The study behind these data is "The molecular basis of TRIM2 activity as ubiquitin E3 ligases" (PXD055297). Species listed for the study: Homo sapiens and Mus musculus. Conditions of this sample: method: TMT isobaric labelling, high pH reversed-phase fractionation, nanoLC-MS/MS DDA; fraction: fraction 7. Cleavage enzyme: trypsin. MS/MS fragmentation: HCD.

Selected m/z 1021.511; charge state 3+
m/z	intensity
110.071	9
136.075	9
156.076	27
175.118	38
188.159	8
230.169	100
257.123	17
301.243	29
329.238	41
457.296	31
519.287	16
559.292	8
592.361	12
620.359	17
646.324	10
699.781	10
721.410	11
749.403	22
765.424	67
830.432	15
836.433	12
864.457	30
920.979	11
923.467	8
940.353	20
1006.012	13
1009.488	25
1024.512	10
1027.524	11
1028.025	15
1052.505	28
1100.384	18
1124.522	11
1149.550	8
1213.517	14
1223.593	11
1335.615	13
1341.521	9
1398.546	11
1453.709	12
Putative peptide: (tmt)-VQYESSEPADFK(tmt)VDEDGTVYAVR - 99%
PTMs: a TMT 6/10/11-plex tag on the N-terminus and a TMT 6/10/11-plex tag on K12 | Bond coverage: 14 of 22 | Protein match: Cadherin-2 (Cdh2, P15116) | Residues: 69-91 | Organism: Mus musculus | Neutral mass: 3061.511 Da | Residues whose order the peaks leave open: A9-D10, F11-K12, E15-D16, G17-V22
Interpreted peaks:
whole tag: 230.17
y7: 765.42
b1: 329.24
y1: 175.12
b2: 457.30
y13++: 864.46
a1: 301.24
b7: 1052.51
y9: 1009.49
b4: 749.40
b3: 620.36
b14++ iso1: 1028.03
y16++: 1006.01
b10: 1335.62
b5: 836.43
a3: 592.36
y11: 1223.59
y10: 1124.52
a4: 721.41
b14++: 1027.52
a7: 1024.51
imm. Y: 136.08
b6: 923.47
b8: 1149.55